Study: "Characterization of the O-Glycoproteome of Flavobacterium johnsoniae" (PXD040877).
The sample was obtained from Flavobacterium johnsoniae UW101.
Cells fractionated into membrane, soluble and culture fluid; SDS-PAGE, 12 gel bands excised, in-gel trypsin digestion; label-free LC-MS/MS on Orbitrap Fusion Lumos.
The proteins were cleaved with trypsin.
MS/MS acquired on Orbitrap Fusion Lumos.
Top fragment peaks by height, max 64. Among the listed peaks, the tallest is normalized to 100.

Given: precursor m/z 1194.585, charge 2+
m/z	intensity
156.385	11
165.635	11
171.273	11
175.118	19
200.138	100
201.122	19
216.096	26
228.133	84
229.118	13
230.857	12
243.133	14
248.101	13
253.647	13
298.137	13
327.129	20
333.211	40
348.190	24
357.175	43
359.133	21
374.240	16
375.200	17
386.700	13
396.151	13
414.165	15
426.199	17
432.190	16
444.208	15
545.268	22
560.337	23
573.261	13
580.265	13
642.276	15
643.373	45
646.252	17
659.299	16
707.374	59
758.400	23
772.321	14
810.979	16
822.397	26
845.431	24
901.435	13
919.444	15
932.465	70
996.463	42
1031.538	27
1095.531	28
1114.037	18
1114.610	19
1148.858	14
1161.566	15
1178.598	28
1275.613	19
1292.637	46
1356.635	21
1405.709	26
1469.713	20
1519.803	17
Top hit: NIESQSFLINFVSSN(deam)M(ox)NLSVK
How sure: 0.99
Molecular formula: C104H166N26O36S | Calculated mass: 2387.1679 Da | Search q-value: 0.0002 | Organism: Flavobacterium johnsoniae | Neutral mass: 2387.155 Da | Stretches of unproven order: N1-I2, Q5-S6, F7-L8, N10-F11, N17-L18, S19-K21
Fragment ions:
333.211: y3
560.337: y5
707.374: y6
822.397: y7
996.463: y9
1095.531: y10
1356.635: y12
1469.713: y13
228.133: b2
357.175: b3
444.208: b4
659.299: b6
919.444: b8
643.373: y6-CH4SO
758.400: y7-CH4SO
845.431: y8-CH4SO
932.465: y9-CH4SO
1178.598: y11-CH4SO
1292.637: y12-CH4SO
426.199: b4-H2O
642.276: b6-NH3
901.435: b8-H2O
1275.613: b11-H2O
200.138: a2
201.122: int LS
216.096: int SQ
243.133: int IE
348.190: int SFL
374.240: int FLI
375.200: int INF